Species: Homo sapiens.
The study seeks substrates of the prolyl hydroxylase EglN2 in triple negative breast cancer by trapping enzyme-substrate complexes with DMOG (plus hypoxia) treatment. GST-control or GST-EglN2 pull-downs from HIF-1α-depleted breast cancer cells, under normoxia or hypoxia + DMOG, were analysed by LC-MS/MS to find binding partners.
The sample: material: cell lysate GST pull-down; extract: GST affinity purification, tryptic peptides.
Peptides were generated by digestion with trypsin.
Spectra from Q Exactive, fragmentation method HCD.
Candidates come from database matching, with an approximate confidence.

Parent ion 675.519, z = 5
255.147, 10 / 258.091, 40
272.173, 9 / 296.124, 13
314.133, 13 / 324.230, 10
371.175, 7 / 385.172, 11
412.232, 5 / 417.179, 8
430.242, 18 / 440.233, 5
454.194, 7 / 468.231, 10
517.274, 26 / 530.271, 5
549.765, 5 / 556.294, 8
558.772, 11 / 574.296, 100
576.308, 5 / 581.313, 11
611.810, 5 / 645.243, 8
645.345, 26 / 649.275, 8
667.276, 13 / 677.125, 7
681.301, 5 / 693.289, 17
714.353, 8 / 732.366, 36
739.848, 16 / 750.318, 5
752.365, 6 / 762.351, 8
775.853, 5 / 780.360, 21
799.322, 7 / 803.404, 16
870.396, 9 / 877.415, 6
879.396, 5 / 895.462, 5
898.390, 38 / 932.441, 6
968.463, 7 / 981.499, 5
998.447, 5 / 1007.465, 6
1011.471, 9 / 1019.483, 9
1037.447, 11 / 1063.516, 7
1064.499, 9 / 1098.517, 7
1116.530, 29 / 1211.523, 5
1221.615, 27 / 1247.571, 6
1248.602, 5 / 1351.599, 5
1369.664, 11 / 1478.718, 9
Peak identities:
- y2+ +PR, 272.173
- y4+ +GT, 430.242
- y5+ +S, 517.274
- y6+ +G, 574.296
- y8+ +SA, 732.366
- y9+ +A, 803.404
- y10+ +E, 932.441
- y11+ +S, 1019.483
- y12+ +P, 1116.530
- y12++, 558.772
- y15+ +PGV, 1369.664
- y20++, 1007.465
- b4+, 417.179
- b6+ +SY, 667.276
- b7+ +L, 780.360
- b8+ +P, 877.415
- b9+ +C[+57.0215], 1037.447
- b11+ +PL, 1247.571
- y2-NH3+, 255.147
- y4-H2O+, 412.232
- y8-H2O+, 714.353
- y12-H2O+, 1098.517
- y12-H2O++, 549.765
- y20-H2O++, 998.447
- b7-H2O+, 762.351
- a7+, 752.365
- PC[+57.0215] internal, 258.091
- PSE-H2O internal, 296.124
- PSE internal, 314.133
- PLL internal, 324.230
- LPC[+57.0215] internal, 371.175
- PSEA internal, 385.172
- LPC[+57.0215]P internal, 468.231
- PC[+57.0215]PLL internal, 581.313
- PSYHC[+57.0215] internal, 645.243
Call: MGVESYLPC[+57.0215]PLLPSYHC[+57.0215]PGVPSEASAGSGTPR
Probability: 99%
Modifications: carbamidomethylation on C9 and carbamidomethylation on C17 | Intensity explained: 66% | Bonds covered: 17 of 31 | Protein's organism: Homo sapiens | Measured neutral mass: 3372.559 Da